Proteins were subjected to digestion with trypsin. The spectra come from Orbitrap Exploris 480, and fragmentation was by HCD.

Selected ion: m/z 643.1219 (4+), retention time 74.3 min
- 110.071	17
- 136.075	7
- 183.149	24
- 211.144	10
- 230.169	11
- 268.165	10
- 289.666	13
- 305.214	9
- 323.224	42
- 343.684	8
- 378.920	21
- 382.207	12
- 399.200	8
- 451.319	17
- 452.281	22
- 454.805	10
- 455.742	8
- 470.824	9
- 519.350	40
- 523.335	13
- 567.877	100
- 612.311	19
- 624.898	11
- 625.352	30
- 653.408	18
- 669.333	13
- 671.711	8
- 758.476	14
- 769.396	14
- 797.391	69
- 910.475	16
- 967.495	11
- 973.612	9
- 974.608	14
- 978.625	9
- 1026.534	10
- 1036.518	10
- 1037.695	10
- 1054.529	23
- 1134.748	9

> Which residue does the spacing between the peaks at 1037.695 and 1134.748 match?
The gap equals 97.053 and corresponds to proline (P), which has a residue mass of 97.053.

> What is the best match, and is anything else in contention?
[TMTpro]-FC[Carbamidomethyl]GQLGSPLGNPPGK[TMTpro]K[TMTpro]
Estimated confidence: 0.99

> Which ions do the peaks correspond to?
| m/z | ion |
|---|---|
| 567.877 | y_5^2 |
| 797.391 | b_4 |
| 519.350 | y_4^2 |
| 183.149 | int PL-CO |
| 1054.529 | b_7 |
| 452.281 | b_1 |
| 378.920 | y_5^3 |
| 612.311 | b_2 |
| 653.408 | y_7^2 |
| 451.319 | y_1 |
| 910.475 | b_5 |
| 758.476 | y_9^2 |
| 769.396 | a_4 |
| 669.333 | b_3 |
| 382.207 | int PLGN |
| 967.495 | b_6 |
| 624.898 | y_6^2 |
| 1036.518 | b_7-H2O |
| 1026.534 | a_7 |
| 211.144 | int PL |
| 268.165 | int PLG |
| 1037.695 | y_4 |
| 1134.748 | y_5 |
| 305.214 | tag ion |
| 470.824 | y_3^2 |

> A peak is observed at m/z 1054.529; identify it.
The peak at m/z 1054.529 is b_7: the first 7 residues (FCGQLGS), charge 1+.

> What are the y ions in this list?
y1, y3, y4, y5, y6, y7 and y9.